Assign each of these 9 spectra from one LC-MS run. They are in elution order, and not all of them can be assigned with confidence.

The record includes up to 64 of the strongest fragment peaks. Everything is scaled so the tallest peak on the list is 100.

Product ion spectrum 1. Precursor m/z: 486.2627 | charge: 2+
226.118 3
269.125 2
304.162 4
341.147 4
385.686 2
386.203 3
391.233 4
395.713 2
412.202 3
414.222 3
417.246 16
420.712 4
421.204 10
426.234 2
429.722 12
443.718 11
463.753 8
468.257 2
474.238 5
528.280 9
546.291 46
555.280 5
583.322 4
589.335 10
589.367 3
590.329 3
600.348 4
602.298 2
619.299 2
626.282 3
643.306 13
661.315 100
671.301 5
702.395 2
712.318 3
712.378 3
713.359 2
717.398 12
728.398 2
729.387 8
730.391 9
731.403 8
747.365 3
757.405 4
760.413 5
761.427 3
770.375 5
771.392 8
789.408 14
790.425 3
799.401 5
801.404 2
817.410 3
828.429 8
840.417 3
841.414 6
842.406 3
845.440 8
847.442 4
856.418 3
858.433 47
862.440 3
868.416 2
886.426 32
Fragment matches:
ion	m/z
y2	304.162
y6-H2O²⁺	386.203
y3	417.246
y7-H2O²⁺	420.712
y7-NH3²⁺	421.204
b4	426.234
y7²⁺	429.722
y4-H2O	528.280
y4	546.291
b5	555.280
y5-H2O	643.306
y5	661.315
y6-H2O	771.392
y6	789.408
y7-H2O	840.417
y7-NH3	841.414
y7	858.433
Possible identities:
  LS(-18.01)KDEIER	65%
  LSKD(-18.01)EIER	25%
These differ only in where the modification sits.

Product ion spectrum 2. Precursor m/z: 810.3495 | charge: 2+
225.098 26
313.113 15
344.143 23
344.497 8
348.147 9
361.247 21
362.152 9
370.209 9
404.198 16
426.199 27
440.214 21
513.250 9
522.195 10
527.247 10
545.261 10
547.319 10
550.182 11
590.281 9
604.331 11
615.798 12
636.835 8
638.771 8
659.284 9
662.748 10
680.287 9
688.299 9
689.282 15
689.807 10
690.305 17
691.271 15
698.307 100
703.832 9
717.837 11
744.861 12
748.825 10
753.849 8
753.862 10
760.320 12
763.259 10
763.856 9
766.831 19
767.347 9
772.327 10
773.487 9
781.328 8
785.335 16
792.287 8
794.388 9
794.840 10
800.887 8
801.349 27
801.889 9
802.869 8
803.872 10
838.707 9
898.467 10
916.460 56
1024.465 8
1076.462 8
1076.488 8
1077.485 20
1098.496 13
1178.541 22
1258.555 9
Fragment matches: -
Possible identities: none found

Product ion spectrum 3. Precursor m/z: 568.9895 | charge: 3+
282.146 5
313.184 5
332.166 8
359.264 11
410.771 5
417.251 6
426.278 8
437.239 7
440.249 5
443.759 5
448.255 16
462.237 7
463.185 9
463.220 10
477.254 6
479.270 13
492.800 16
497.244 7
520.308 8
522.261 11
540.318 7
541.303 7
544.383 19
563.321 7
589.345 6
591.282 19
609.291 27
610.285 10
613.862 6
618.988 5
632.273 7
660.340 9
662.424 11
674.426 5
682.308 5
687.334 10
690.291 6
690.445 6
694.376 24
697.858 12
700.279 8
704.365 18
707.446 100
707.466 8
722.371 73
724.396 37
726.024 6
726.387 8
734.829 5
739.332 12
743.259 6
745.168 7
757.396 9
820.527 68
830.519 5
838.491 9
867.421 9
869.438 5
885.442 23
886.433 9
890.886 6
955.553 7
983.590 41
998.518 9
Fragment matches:
ion	m/z
y3	359.264
y6²⁺	410.771
YK(+57.02)V internal	448.255
b4	522.261
y4	544.383
p-NH3³⁺	563.321
b5-H2O	591.282
b5	609.291
a6	694.376
b6-H2O	704.365
y5	707.446
b6	722.371
y6	820.527
b7-H2O	867.421
b7	885.442
y7	983.590
b8	998.518
Possible identities:
  KETYSIYIYK(+57.02)VLK	85%
PTMs: carbamidomethylation on K10
Mass error: -1.8 ppm
Cleavages seen: 7 of 12

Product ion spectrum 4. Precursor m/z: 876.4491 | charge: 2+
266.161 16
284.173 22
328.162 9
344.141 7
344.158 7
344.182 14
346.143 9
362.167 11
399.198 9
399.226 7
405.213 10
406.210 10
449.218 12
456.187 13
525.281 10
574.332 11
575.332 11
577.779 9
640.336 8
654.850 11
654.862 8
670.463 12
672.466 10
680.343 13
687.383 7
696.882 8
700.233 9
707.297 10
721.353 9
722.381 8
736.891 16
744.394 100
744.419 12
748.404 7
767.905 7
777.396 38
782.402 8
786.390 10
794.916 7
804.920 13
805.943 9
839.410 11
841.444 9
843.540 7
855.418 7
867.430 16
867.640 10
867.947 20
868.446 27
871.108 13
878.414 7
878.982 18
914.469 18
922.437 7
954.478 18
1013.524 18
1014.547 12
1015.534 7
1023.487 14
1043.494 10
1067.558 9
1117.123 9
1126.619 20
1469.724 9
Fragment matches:
ion	m/z
y2-H2O	266.161
y2	284.173
b3-H2O	344.158
b3	362.167
y3	399.198
y7-NH3²⁺	449.218
y5	640.336
b6-H2O	721.353
y12²⁺	744.394
y6	777.396
y13-NH3²⁺	786.390
y13²⁺	794.916
p-H2O²⁺	867.430
p-NH3²⁺	867.947
p-NH3²⁺ isotope	868.446
y7	914.469
y8	1013.524
y9	1126.619
Possible identities:
  YTPYTIVHHQLDHK	99%
PTMs: none
Mass error: +2.6 ppm
Cleavages seen: 10 of 13

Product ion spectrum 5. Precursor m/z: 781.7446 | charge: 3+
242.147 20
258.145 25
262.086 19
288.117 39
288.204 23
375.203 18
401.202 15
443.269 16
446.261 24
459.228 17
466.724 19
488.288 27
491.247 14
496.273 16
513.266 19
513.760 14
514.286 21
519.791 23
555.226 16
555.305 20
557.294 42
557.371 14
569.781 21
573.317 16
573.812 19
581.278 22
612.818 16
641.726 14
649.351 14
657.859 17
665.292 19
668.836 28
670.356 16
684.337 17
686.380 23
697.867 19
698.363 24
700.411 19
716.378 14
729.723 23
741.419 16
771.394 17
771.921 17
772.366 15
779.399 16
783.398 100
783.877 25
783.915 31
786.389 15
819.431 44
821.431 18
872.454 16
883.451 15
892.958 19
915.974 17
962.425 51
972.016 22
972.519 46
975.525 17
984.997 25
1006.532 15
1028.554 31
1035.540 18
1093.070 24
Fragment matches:
ion	m/z
y2-H2O	258.145
b3	288.117
b4	401.202
y4	446.261
b5-H2O	496.273
b5	514.286
y9²⁺	519.791
y10²⁺	555.305
y11²⁺	612.818
y13²⁺	697.867
y13²⁺ isotope	698.363
y14²⁺	779.399
b14²⁺	786.389
b16-H2O²⁺	883.451
y17²⁺	972.016
y17²⁺ isotope	972.519
b18²⁺	984.997
b9	1006.532
y18²⁺	1028.554
y19²⁺	1093.070
Possible identities:
  SAELLSK(+57.02)YGIDAEHIVNAVEK	70%

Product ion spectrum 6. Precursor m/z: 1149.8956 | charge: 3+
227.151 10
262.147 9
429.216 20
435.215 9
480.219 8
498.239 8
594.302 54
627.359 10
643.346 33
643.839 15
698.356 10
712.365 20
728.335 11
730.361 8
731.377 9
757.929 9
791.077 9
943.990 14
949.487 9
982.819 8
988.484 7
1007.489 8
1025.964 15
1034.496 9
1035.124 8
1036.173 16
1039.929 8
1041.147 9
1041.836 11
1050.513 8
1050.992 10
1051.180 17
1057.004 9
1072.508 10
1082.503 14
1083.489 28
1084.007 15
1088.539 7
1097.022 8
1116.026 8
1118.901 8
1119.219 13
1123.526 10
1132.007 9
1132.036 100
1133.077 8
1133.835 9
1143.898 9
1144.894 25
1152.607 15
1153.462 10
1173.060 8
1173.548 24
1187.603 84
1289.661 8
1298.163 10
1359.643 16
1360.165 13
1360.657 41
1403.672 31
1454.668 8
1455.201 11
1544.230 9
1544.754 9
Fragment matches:
ion	m/z
y2	262.147
b3	429.216
b5	643.346
b6-H2O	712.365
b6	730.361
y20-NH3²⁺	1025.964
y20²⁺	1034.496
y21²⁺	1116.026
p-H2O³⁺	1143.898
y22²⁺	1173.060
y25²⁺	1359.643
Possible identities:
  WIEITSPYINYPSPSALN(-17.03)MNIHTPPHGTASR	15%
  WIEITSPYINYPSPSALNMN(-17.03)IHTPPHGTASR	15%
These differ only in where the modification sits.

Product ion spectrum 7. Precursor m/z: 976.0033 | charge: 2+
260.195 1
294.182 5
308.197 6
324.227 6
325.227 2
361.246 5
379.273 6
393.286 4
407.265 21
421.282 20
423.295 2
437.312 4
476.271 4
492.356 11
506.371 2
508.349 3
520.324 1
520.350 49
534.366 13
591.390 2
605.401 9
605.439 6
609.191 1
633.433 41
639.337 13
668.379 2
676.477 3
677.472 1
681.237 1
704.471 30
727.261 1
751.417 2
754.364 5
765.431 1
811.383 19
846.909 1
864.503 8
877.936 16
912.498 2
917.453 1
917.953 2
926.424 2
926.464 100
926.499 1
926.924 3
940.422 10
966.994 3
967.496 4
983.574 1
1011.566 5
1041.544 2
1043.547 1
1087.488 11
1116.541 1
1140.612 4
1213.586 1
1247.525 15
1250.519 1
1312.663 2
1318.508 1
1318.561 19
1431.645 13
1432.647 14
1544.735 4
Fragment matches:
ion	m/z
y2	260.195
b3	294.182
PPL internal	308.197
PLI internal	324.227
y3	361.246
a4	379.273
b4	407.265
PPLI internal	421.282
PLII internal	437.312
y4	476.271
a5	492.356
PLIIA internal	508.349
b5	520.350
PPLII internal	534.366
PPLIIA internal	605.401
a6	605.439
b6	633.433
y5	639.337
PLIIAC(+57.02) internal	668.379
a7	676.477
b7	704.471
y6	754.364
y7	811.383
b8	864.503
y15²⁺	877.936
y16-H2O²⁺	917.453
y16-NH3²⁺	917.953
y16²⁺	926.464
y8	940.422
p-H2O²⁺	966.994
p-H2O²⁺ isotope	967.496
a9	983.574
b9	1011.566
y9	1087.488
b10	1140.612
y10	1247.525
b12	1312.663
y11	1318.561
y12	1431.645
y12 isotope	1432.647
y13	1544.735
Possible identities:
  VPPLIIAC(+57.02)FEGDYDTIK	99%
PTMs: carbamidomethylation on C8
Mass error: +5.7 ppm
Cleavages seen: 15 of 16

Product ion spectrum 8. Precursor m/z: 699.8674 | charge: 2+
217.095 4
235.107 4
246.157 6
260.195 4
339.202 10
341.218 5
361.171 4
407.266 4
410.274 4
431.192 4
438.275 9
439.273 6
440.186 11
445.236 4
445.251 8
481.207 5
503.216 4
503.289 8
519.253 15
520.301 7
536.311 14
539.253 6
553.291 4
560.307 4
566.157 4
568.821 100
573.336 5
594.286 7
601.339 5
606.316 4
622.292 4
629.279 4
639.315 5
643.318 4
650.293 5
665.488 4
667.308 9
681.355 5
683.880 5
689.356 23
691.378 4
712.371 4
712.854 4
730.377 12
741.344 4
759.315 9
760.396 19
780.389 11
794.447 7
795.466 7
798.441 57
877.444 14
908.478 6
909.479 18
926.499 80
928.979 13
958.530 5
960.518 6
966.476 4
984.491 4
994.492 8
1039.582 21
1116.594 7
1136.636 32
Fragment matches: -
Possible identities: none found

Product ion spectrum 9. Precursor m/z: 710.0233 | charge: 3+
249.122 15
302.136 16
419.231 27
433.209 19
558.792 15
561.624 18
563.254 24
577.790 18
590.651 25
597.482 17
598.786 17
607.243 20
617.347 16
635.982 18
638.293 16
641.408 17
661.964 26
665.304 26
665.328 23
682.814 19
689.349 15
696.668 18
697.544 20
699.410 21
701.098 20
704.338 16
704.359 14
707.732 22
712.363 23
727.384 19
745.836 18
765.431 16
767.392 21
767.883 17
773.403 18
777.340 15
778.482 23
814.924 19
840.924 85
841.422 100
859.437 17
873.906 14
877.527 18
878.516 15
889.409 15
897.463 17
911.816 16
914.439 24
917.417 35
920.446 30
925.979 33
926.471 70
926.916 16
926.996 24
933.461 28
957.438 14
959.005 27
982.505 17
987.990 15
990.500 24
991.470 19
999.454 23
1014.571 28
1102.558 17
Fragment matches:
ion	m/z
a2	249.122
y12²⁺	767.392
y13²⁺	840.924
y13²⁺ isotope	841.422
y7	877.527
y14²⁺	897.463
y15²⁺	925.979
y16²⁺	990.500
y8	1014.571
Possible identities:
  FEGIFDFEQHIFLVTER isolated at M+1	90%
PTMs: none
Cleavages seen: 7 of 16

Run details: Organism: Adineta vaga. Sample details: material: whole animal soluble protein extract. Proteolytic enzyme: trypsin. Instrument for these spectra: timsTOF Pro.